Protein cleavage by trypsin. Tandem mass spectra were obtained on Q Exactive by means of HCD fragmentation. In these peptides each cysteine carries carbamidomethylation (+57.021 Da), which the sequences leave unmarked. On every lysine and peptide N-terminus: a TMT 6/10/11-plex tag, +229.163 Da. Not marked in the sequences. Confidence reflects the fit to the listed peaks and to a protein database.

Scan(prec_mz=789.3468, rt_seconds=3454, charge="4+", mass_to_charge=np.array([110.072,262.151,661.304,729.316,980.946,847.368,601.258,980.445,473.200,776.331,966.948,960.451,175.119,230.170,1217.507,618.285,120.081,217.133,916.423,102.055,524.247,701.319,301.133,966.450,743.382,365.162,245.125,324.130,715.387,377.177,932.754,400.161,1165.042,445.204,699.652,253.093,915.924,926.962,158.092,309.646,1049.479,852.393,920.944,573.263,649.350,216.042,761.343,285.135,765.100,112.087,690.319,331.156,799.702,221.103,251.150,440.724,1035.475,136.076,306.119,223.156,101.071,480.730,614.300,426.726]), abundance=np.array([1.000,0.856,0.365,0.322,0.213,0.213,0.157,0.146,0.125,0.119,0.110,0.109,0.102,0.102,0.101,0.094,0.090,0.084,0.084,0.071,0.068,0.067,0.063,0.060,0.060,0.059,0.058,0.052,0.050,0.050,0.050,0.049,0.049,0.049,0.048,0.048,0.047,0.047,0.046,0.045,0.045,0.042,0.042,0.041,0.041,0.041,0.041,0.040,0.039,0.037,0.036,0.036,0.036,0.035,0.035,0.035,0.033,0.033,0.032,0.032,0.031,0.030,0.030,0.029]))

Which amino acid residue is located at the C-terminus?
It is arginine (R).

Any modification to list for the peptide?
Yes. On the peptide: phosphorylation on Y1 and phosphorylation on S11.

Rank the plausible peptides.
Y(ph)QQPFEDFRIS(ph)QEHLADHFDSR (0.99)

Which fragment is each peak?
y1 +R (175.119) | y2 +S (262.151) | y3 +D (377.177) | y4 +F (524.247) | y5 +H (661.304) | y5++ (331.156) | y6 +D (776.331) | y7 +A (847.368) | y8 +L (960.451) | y8++ (480.730) | b1 +Y(ph) (473.200) | b2 +Q (601.258) | b3 +Q (729.316) | b7 (1217.507) | y1-NH3 (158.092) | y2-NH3 (245.125) | b12-H3PO4++ (915.924) | b13-H3PO4++ (980.445) | a1 (445.204) | a2 (573.263) | a3 (701.319) | int. HL-CO (223.156) | int. HL (251.150) | int. DH (253.093) | int. HF (285.135) | int. ADH (324.130) | int. DHF (400.161) | Q immonium (101.071) | E immonium (102.055) | H immonium (110.072) | R-NH3 immonium (112.087) | F immonium (120.081) | Y immonium (136.076) | Y(ph) immonium (216.042) | intact tag (230.170) | b12-H3PO4++ M+1 (916.423) | b13-H3PO4++ M+1 (980.946)